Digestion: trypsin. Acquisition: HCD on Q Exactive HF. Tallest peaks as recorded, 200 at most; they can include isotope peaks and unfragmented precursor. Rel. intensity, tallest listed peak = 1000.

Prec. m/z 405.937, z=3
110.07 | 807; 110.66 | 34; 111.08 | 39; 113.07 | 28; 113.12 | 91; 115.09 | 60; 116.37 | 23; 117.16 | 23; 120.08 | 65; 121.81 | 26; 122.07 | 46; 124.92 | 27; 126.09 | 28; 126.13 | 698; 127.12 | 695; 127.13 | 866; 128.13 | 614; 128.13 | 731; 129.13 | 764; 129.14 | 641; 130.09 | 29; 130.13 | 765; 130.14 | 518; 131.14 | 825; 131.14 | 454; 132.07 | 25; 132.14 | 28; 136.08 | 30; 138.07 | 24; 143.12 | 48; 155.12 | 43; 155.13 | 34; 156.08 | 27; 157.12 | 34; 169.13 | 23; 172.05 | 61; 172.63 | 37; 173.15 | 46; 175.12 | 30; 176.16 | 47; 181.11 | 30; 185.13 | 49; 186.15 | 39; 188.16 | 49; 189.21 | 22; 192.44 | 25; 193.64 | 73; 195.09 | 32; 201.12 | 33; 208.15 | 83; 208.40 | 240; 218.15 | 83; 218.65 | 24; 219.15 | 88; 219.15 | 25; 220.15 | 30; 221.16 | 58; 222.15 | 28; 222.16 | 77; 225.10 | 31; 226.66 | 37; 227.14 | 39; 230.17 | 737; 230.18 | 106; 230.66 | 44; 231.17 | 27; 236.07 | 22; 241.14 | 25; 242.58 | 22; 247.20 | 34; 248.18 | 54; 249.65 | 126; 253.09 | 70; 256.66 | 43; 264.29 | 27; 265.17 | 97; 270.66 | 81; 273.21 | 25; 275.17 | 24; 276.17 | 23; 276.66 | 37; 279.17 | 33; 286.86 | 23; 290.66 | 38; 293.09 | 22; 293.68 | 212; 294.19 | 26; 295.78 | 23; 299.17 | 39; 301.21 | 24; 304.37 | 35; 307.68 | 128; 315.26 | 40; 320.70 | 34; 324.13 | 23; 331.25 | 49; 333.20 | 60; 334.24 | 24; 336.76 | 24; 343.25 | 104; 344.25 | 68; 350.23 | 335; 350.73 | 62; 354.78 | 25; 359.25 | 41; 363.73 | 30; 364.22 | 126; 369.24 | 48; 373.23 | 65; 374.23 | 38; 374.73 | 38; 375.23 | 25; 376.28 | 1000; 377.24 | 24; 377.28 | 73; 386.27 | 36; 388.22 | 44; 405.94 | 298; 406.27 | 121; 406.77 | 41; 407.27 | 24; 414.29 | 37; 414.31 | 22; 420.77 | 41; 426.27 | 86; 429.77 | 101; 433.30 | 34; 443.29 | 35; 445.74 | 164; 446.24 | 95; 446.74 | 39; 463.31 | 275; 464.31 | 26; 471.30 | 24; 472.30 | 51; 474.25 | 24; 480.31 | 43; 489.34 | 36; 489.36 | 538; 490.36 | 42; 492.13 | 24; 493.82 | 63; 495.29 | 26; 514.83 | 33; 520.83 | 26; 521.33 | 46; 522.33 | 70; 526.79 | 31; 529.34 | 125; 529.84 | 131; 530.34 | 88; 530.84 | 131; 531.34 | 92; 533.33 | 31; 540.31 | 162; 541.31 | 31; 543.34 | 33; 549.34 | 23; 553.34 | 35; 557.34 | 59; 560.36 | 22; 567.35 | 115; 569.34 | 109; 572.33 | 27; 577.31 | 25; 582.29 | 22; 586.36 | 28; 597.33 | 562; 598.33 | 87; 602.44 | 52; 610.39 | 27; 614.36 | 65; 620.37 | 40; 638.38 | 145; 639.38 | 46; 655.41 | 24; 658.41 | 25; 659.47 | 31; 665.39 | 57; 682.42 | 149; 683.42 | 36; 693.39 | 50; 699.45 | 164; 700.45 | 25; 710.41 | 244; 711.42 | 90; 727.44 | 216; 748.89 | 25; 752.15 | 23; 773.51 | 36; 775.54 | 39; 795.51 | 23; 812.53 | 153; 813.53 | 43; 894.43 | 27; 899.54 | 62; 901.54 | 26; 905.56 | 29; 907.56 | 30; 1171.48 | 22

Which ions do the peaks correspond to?
y1+ (376.28), y2+ (489.36), y3+ (602.44), y4+ (659.47), y5+ (773.51), b1+ (386.27), b1++ (193.64), b2+ (443.29), b2++ (222.15), b3+ (557.34), b3++ (279.17), b4+ (614.36), b4++ (307.68), b5+ (727.44), b5++ (364.22), b6++ (420.77), y1-NH3+ (359.25), b2-NH3+ (426.27), b3-NH3+ (540.31), b3-NH3++ (270.66), b4-NH3+ (597.33), b4-NH3++ (299.17), b5-NH3+ (710.41), a3+ (529.34), a4+ (586.36), a5+ (699.45), precursor+++ (405.94), intact tag (230.17), tag reporter (126.13), tag reporter (127.12), tag reporter (127.13), tag reporter (128.13), tag reporter (128.13), tag reporter (129.13), tag reporter (129.14), tag reporter (130.13), tag reporter (130.14), tag reporter (131.14), tag reporter (131.14), tag reporter 13C (132.14), intact tag 13C (231.17), y1+ 13C (377.28), precursor+++ 13C (406.27), y2+ 13C (490.36), a3+ 13C (530.34), b3-NH3+ 13C (541.31), b4-NH3+ 13C (598.33), a5+ 13C (700.45), b5-NH3+ 13C (711.42)

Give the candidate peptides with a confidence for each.
1) [TMT6plex]-RGNGLIK[TMT6plex]: 0.99

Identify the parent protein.
Small ribosomal subunit protein uS9 (RPS16, P62249), residues 27 to 33.